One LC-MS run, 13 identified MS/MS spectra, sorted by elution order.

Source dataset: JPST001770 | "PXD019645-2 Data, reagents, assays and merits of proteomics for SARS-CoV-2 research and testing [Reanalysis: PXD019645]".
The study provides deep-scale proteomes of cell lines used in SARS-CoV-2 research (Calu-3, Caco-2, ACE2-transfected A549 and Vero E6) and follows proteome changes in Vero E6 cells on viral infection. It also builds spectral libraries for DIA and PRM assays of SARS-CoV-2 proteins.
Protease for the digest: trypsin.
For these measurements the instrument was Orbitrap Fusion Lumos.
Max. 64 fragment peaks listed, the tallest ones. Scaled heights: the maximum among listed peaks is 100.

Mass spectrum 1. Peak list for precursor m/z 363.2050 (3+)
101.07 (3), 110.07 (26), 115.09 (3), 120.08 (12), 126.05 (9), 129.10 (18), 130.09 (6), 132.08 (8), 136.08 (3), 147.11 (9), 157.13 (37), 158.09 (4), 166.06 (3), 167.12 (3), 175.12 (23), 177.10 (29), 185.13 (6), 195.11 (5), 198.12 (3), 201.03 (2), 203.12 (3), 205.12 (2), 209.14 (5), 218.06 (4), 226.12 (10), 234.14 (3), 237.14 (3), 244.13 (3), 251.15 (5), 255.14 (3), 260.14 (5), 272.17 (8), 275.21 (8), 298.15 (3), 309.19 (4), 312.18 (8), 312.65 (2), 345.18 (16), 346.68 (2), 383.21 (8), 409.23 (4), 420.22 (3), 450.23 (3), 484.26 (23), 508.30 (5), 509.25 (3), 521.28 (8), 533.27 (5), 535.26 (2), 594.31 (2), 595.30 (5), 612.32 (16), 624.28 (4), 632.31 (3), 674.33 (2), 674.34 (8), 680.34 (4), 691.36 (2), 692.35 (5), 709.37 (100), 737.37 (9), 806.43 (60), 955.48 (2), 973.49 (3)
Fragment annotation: {"175.12": "y1", "312.18": "y2", "383.21": "y3", "484.26": "y4", "612.32": "y5", "709.37": "y6", "806.43": "y7", "185.13": "b2", "158.09": "y1-NH3", "594.31": "y5-H2O", "298.15": "y5-NH3++", "691.36": "y6-H2O", "692.35": "y6-NH3", "167.12": "b2-H2O", "157.13": "a2", "195.11": "int PP", "198.12": "int PQ-CO", "226.12": "int PQ", "420.22": "int PPPQ", "535.26": "int PQTAH", "632.31": "int PPQTAH", "101.07": "Q immonium", "110.07": "H immonium"}
Rank 1: ALPPPQTAHR
Conf.: very strong, 99%
Alternative assignments: none in contention
Mods: none
Explained intensity: 60%
Measured neutral mass: 1086.593 Da

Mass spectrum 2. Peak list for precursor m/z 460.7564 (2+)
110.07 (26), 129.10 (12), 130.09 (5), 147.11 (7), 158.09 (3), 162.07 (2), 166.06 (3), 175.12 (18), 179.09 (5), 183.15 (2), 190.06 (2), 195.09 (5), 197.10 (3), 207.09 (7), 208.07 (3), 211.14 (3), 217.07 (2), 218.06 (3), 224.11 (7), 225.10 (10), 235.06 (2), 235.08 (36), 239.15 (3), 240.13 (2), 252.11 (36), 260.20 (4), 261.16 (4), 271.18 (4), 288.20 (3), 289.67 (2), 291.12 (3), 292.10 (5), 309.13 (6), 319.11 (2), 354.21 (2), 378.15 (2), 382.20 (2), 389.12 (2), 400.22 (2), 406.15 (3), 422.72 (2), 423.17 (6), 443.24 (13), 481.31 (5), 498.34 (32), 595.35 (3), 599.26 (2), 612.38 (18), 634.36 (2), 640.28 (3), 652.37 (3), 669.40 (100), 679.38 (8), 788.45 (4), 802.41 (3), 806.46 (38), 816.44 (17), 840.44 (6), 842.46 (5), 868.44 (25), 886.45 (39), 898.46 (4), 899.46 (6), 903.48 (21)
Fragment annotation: {"175.12": "y1", "288.20": "y2", "498.34": "y4", "612.38": "y5", "669.40": "y6", "806.46": "y7", "252.11": "b2", "309.13": "b3", "423.17": "b4", "158.09": "y1-NH3", "271.18": "y2-NH3", "481.31": "y4-NH3", "595.35": "y5-NH3", "652.37": "y6-NH3", "235.08": "b2-NH3", "291.12": "b3-H2O", "292.10": "b3-NH3", "406.15": "b4-NH3", "224.11": "a2", "183.15": "int PI-CO", "195.09": "int HG", "211.14": "int PI", "382.20": "int GNPI", "110.07": "H immonium"}
Rank 1: NHGNPIIR
Conf.: very strong, 99%
Alternative assignments: none in contention
Mods: none
Explained intensity: 60%
Measured neutral mass: 919.498 Da

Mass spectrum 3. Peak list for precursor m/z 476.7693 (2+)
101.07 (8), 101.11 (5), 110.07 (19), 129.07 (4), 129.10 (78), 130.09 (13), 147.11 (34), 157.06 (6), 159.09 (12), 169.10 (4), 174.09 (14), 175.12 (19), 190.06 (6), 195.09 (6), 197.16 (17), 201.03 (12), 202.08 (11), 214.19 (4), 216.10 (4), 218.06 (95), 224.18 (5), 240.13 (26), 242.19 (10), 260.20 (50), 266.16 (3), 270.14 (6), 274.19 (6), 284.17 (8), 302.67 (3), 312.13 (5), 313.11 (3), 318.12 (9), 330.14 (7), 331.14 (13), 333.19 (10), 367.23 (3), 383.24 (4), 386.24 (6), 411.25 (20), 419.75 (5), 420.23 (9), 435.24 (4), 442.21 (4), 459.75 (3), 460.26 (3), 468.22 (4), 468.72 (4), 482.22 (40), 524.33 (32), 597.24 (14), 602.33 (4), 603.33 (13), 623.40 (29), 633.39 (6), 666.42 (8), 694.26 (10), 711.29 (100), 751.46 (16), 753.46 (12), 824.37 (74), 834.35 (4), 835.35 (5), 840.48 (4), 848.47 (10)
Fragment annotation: {"175.12": "y1", "274.19": "y2", "411.25": "y3", "524.33": "y4", "623.40": "y5", "751.46": "y6", "419.75": "y7++", "202.08": "b2", "330.14": "b3", "312.13": "b3-H2O", "313.11": "b3-NH3", "174.09": "a2", "101.07": "Q immonium", "110.07": "H immonium"}
Rank 1: NSQVLHVR
Conf.: very strong, 99%
Alternative assignments: none in contention
Mods: none
Explained intensity: 20%
Measured neutral mass: 951.524 Da

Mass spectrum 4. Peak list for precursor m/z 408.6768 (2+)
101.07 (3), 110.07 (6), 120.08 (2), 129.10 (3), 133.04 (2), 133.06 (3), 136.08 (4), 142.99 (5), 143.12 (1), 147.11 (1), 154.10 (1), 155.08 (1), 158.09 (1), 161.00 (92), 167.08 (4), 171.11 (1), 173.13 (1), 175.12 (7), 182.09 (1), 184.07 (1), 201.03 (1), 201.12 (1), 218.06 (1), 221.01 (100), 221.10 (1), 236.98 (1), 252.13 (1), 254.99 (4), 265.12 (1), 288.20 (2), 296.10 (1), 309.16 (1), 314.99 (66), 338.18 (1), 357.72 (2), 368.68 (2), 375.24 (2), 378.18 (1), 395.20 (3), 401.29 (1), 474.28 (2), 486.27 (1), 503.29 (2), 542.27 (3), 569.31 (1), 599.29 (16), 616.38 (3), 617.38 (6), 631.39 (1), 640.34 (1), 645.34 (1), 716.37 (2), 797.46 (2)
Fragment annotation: {"175.12": "y1", "338.18": "y2", "395.20": "y3", "542.27": "y4", "599.29": "y5", "218.06": "b2", "158.09": "y1-NH3", "378.18": "y3-NH3", "120.08": "F immonium", "133.04": "C(cam) immonium", "136.08": "Y immonium"}
Rank 1: GC(+57.02)GFGYR
Conf.: strong, 90%
Alternative assignments: none in contention
Mods: carbamidomethylation on C2
Explained intensity: 11%
Measured neutral mass: 815.339 Da

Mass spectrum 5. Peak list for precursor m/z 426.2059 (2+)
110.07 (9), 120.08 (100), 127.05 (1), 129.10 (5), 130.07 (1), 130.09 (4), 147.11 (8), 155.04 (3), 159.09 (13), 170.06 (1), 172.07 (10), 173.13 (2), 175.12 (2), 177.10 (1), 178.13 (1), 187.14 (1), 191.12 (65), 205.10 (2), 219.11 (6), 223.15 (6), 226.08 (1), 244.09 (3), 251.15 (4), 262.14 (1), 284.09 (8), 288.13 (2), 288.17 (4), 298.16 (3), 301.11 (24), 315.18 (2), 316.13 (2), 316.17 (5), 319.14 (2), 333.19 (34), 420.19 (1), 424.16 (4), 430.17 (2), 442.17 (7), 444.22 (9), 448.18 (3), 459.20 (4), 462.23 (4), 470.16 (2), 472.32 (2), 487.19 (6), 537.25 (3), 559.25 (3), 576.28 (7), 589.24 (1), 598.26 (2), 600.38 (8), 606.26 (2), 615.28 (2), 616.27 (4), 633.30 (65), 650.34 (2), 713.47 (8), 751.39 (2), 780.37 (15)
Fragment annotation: {"147.11": "y1", "333.19": "y2", "462.23": "y3", "576.28": "y4", "633.30": "y5", "780.37": "y6", "219.11": "b2", "129.10": "y1-H2O", "130.09": "y1-NH3", "315.18": "y2-H2O", "316.17": "y2-NH3", "444.22": "y3-H2O", "559.25": "y4-NH3", "615.28": "y5-H2O", "616.27": "y5-NH3", "191.12": "a2", "172.07": "int GN", "177.10": "int FG-CO", "205.10": "int FG", "226.08": "int NE-H2O", "244.09": "int NE", "288.13": "int EW-CO", "301.11": "int GNE", "316.13": "int EW", "319.14": "int FGN", "430.17": "int NEW", "448.18": "int FGNE", "487.19": "int GNEW", "120.08": "F immonium", "159.09": "W immonium"}
Rank 1: AFGNEWK
Conf.: very strong, 99%
Alternative assignments: none in contention
Mods: none
Explained intensity: 81%
Measured neutral mass: 850.397 Da

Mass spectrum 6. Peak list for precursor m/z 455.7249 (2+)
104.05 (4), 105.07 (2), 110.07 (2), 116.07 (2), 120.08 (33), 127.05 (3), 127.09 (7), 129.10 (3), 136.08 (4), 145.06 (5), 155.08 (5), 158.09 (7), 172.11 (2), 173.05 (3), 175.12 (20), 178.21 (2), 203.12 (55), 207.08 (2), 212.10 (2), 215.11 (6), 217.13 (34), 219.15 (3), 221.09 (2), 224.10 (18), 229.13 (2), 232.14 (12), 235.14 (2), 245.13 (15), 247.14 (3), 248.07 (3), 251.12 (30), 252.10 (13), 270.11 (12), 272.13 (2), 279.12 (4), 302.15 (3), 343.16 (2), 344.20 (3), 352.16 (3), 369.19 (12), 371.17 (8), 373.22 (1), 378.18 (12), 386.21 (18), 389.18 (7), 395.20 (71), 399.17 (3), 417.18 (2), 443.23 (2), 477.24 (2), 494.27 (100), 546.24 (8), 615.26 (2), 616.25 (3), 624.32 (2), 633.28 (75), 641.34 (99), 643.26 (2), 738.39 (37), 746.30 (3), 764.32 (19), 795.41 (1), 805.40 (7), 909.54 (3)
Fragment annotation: {"175.12": "y1", "232.14": "y2", "395.20": "y3", "494.27": "y4", "641.34": "y5", "738.39": "y6", "795.41": "y7", "173.05": "b2", "270.11": "b3", "417.18": "b4", "158.09": "y1-NH3", "215.11": "y2-NH3", "378.18": "y3-NH3", "477.24": "y4-NH3", "624.32": "y5-NH3", "252.10": "b3-H2O", "399.17": "b4-H2O", "145.06": "a2", "389.18": "a4", "127.09": "int GP-CO", "155.08": "int GP", "217.13": "int PF-CO", "219.15": "int FV-CO", "221.09": "int YG", "245.13": "int PF", "247.14": "int FV", "302.15": "int GPF", "344.20": "int PFV", "120.08": "F immonium", "136.08": "Y immonium"}
Rank 1: DGPFVYGR
Conf.: very strong, 99%
Alternative assignments: none in contention
Mods: none
Explained intensity: 63%
Measured neutral mass: 909.435 Da

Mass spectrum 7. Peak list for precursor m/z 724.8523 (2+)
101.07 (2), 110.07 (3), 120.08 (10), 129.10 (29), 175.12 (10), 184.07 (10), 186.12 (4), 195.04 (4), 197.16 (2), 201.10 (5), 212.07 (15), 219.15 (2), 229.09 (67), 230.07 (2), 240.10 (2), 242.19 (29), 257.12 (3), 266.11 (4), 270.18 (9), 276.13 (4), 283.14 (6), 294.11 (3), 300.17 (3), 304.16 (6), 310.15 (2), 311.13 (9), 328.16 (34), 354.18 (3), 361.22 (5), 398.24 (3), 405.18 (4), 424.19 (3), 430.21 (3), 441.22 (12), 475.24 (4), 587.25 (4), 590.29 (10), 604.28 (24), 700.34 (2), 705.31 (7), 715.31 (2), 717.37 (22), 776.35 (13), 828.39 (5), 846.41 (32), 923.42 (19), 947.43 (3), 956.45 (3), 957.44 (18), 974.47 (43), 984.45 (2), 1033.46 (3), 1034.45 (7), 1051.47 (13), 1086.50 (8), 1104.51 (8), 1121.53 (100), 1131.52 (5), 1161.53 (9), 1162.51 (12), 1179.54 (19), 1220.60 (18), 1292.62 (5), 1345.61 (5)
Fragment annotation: {"175.12": "y1", "304.16": "y2", "441.22": "y3", "604.28": "y4", "717.37": "y5", "846.41": "y6", "974.47": "y7", "1121.53": "y8", "1220.60": "y9", "229.09": "b2", "328.16": "b3", "424.19": "y3-NH3", "587.25": "y4-NH3", "700.34": "y5-NH3", "956.45": "y7-H2O", "957.44": "y7-NH3", "1104.51": "y8-NH3", "212.07": "b2-NH3", "310.15": "b3-H2O", "311.13": "b3-NH3", "828.39": "b7-NH3", "201.10": "a2", "300.17": "a3", "276.13": "int FQ", "405.18": "int FQE", "101.07": "Q immonium", "110.07": "H immonium", "120.08": "F immonium"}
Rank 1: NNVFQEIYHER
Conf.: very strong, 99%
Alternative assignments: none in contention
Mods: none
Explained intensity: 64%
Measured neutral mass: 1447.690 Da

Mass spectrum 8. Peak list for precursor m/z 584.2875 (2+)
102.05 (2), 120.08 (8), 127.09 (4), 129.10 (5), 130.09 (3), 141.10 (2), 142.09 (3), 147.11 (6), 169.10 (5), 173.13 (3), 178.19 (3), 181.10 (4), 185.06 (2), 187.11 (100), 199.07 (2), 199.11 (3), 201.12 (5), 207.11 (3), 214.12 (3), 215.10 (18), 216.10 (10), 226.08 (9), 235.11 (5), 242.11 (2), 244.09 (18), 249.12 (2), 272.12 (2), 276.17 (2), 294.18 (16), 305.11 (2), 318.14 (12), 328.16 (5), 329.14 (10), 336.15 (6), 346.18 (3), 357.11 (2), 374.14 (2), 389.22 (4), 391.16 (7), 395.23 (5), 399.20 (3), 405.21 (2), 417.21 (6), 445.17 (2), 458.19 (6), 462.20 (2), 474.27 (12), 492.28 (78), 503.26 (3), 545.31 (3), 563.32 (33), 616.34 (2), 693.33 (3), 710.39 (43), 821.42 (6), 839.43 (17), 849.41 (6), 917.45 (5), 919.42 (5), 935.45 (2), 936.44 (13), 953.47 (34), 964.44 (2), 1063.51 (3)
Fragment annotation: {"147.11": "y1", "294.18": "y2", "395.23": "y3", "492.28": "y4", "563.32": "y5", "710.39": "y6", "839.43": "y7", "953.47": "y8", "215.10": "b2", "329.14": "b3", "458.19": "b4", "129.10": "y1-H2O", "130.09": "y1-NH3", "276.17": "y2-H2O", "474.27": "y4-H2O", "545.31": "y5-H2O", "821.42": "y7-H2O", "935.45": "y8-H2O", "936.44": "y8-NH3", "187.11": "a2", "141.10": "int AP-CO", "169.10": "int AP", "181.10": "int PT-H2O", "199.11": "int PT", "214.12": "int VN", "216.10": "int NE-CO", "226.08": "int NE-H2O", "244.09": "int NE", "249.12": "int TF", "328.16": "int PTF-H2O", "346.18": "int PTF", "391.16": "int NEF", "417.21": "int FAPT", "462.20": "int NEFA", "102.05": "E immonium", "120.08": "F immonium"}
Rank 1: DVNEFAPTFK
Conf.: very strong, 99%
Alternative assignments: none in contention
Mods: none
Explained intensity: 84%
Measured neutral mass: 1166.560 Da

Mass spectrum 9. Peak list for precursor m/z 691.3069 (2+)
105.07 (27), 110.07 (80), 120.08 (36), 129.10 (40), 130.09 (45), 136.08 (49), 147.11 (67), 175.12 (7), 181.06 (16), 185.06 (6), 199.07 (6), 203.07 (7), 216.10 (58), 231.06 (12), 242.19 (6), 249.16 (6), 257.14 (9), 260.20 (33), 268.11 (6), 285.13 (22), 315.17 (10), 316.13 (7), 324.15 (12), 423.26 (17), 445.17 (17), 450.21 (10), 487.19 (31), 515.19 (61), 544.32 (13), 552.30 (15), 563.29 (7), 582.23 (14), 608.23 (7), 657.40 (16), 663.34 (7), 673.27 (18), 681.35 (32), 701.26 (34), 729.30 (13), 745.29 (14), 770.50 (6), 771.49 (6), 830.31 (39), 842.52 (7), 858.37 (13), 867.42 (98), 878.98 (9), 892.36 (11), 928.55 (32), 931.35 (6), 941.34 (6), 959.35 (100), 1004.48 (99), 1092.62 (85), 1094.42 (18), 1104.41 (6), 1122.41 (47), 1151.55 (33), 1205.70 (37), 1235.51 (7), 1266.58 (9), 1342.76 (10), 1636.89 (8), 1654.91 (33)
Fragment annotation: {"147.11": "y1", "260.20": "y2", "423.26": "y3", "552.30": "y4", "681.35": "y5", "867.42": "y6", "1004.48": "y7", "1151.55": "y8", "1266.58": "y9", "231.06": "b2", "515.19": "b4", "701.26": "b5", "830.31": "b6", "959.35": "b7", "1122.41": "b8", "1235.51": "b9", "129.10": "y1-H2O", "130.09": "y1-NH3", "242.19": "y2-H2O", "663.34": "y5-H2O", "941.34": "b7-H2O", "1104.41": "b8-H2O", "203.07": "a2", "487.19": "a4", "673.27": "a5", "931.35": "a7", "1094.42": "a8", "257.14": "int FH-CO", "285.13": "int FH", "316.13": "int WE", "324.15": "int HW", "445.17": "int WEE", "582.23": "int HWEE", "608.23": "int WEEY", "110.07": "H immonium", "120.08": "F immonium", "136.08": "Y immonium"}
Rank 1: DDFHWEEYLK
Conf.: very strong, 99%
Alternative assignments: none in contention
Mods: none
Explained intensity: 71%
Measured neutral mass: 1380.599 Da
Likely also present: SQVTPNTHIYSALINAAIR (3+), giving y1 175.12, b2 216.10, b3 315.17, y5 544.32, y6 657.40, y9 928.55

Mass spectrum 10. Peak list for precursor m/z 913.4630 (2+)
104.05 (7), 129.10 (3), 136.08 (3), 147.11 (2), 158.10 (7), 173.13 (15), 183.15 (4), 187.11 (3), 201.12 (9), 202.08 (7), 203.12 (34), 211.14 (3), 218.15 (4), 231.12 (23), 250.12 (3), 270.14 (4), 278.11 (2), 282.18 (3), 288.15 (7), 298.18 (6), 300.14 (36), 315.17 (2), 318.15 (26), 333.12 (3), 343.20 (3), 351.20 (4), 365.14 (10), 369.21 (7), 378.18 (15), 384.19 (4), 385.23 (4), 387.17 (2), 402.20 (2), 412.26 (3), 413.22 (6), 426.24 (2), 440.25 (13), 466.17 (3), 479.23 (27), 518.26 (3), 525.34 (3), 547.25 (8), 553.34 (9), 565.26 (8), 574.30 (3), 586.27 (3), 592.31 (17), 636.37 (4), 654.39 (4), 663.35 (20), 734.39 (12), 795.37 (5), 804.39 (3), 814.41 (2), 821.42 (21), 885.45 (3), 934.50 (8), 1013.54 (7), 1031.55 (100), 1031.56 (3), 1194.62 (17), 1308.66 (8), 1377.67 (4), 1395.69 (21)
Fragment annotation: {"147.11": "y1", "218.15": "y2", "378.18": "y3", "479.23": "y4", "592.31": "y5", "663.35": "y6", "734.39": "y7", "821.42": "y8", "934.50": "y9", "1031.55": "y10", "1194.62": "y11", "1308.66": "y12", "1395.69": "y13", "231.12": "b2", "318.15": "b3", "518.26": "b5", "795.37": "b7", "129.10": "y1-H2O", "201.12": "y2-NH3", "574.30": "y5-H2O", "804.39": "y8-NH3", "1013.54": "y10-H2O", "300.14": "b3-H2O", "413.22": "b4-H2O", "203.12": "a2", "183.15": "int PL-CO", "187.11": "int VS", "202.08": "int SN", "211.14": "int PL", "250.12": "int NY-CO", "270.14": "int SIS-H2O", "278.11": "int NY", "288.15": "int SIS", "298.18": "int PLS", "315.17": "int ISN", "333.12": "int TC(+57.02)A", "343.20": "int LSAA", "365.14": "int SNY", "369.21": "int PLSA", "402.20": "int SISN", "440.25": "int PLSAA", "553.34": "int PLSAAL", "104.05": "M immonium", "136.08": "Y immonium"}
Rank 1: MVSISNYPLSAALTC(+57.02)AK
Conf.: very strong, 99%
Alternative assignments: none in contention
Mods: carbamidomethylation on C15
Explained intensity: 85%
Measured neutral mass: 1824.911 Da

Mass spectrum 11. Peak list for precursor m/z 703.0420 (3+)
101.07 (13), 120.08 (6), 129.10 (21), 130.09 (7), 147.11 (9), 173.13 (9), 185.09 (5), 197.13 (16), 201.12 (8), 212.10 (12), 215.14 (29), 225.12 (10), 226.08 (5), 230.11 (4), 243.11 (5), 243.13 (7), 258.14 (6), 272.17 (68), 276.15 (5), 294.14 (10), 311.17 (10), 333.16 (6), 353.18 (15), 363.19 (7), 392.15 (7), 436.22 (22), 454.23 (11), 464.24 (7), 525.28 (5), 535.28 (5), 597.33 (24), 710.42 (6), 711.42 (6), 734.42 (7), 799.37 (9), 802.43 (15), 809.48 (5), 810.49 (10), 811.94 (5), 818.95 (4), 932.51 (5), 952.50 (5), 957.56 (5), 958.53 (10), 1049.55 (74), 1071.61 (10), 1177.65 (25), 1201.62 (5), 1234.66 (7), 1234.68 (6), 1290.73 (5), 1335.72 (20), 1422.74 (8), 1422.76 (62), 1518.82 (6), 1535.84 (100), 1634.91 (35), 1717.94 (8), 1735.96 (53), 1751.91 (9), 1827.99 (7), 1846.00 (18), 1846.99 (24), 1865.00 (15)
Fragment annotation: {"952.50": "y7", "1049.55": "y8", "525.28": "y8++", "1177.65": "y9", "1290.73": "y10", "811.94": "y13++", "1751.91": "y14", "1865.00": "y15", "243.11": "b2", "1846.99": "y15-H2O", "226.08": "b2-NH3", "799.37": "b7-H2O", "101.07": "a1", "333.16": "int ANF", "120.08": "F immonium"}
Rank 1: QNIEANFIKPNFQQLFR
Conf.: strong, 90%
Alternative assignments: none in contention
Mods: none
Explained intensity: 22%
Measured neutral mass: 2106.104 Da

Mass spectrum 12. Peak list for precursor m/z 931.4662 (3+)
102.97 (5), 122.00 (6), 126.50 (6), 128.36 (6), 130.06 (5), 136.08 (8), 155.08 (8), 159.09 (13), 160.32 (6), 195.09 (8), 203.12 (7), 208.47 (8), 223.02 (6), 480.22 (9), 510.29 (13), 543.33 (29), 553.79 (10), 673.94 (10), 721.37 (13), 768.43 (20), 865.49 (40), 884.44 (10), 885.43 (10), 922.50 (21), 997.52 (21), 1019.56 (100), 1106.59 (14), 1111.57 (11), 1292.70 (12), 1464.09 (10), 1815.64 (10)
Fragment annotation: {"543.33": "y5", "768.43": "y7", "865.49": "y8", "922.50": "y9", "1019.56": "y10", "510.29": "y10++", "1106.59": "y11", "1292.70": "y12", "195.09": "b2", "480.22": "b5", "721.37": "b7", "884.44": "b8", "997.52": "b9", "136.08": "Y immonium", "159.09": "W immonium"}
Rank 1: GHGDILQYLLTC(+57.02)EWSPGPPQPGTLR
Conf.: very strong, 99%
Alternative assignments: none in contention
Mods: carbamidomethylation on C12
Explained intensity: 73%
Measured neutral mass: 2791.377 Da

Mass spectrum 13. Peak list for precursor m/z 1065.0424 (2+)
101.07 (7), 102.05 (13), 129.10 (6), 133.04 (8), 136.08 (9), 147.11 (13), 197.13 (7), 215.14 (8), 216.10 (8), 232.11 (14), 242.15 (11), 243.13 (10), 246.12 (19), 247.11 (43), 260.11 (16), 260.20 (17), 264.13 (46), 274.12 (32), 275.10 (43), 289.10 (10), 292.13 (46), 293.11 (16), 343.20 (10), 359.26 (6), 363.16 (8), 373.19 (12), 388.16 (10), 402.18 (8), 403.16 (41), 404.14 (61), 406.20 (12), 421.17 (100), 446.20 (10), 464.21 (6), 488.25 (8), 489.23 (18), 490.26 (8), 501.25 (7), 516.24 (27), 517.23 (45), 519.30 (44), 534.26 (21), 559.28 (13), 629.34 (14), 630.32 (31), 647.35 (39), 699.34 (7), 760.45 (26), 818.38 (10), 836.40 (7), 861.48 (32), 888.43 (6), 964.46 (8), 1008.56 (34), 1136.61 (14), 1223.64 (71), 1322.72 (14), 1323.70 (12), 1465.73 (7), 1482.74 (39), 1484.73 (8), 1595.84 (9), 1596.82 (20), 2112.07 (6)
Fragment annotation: {"147.11": "y1", "260.20": "y2", "359.26": "y3", "519.30": "y4", "760.45": "y6", "861.48": "y7", "1008.56": "y8", "1136.61": "y9", "1223.64": "y10", "1322.72": "y11", "1595.84": "y13", "292.13": "b2", "421.17": "b3", "534.26": "b4", "1482.74": "b12", "129.10": "y1-H2O", "274.12": "b2-H2O", "275.10": "b2-NH3", "403.16": "b3-H2O", "404.14": "b3-NH3", "516.24": "b4-H2O", "517.23": "b4-NH3", "629.34": "b5-H2O", "888.43": "b7-H2O", "101.07": "a1", "264.13": "a2", "197.13": "int TL-H2O", "215.14": "int TL", "216.10": "int SQ", "232.11": "int C(+57.02)V-CO", "242.15": "int LQ", "243.13": "int EI", "260.11": "int C(+57.02)V", "289.10": "int QC(+57.02)", "343.20": "int TLQ", "363.16": "int SQF", "373.19": "int LC(+57.02)V", "402.18": "int LQC(+57.02)", "406.20": "int YEI", "464.21": "int SQFT", "490.26": "int QFTL", "501.25": "int LQC(+57.02)V", "102.05": "E immonium", "133.04": "C(cam) immonium", "136.08": "Y immonium"}
Rank 1: QYEILC(+57.02)VSQFTLQC(+57.02)VLK
Conf.: very strong, 99%
Alternative assignments: none in contention
Mods: carbamidomethylation on C6 and carbamidomethylation on C14
Explained intensity: 77%
Measured neutral mass: 2128.070 Da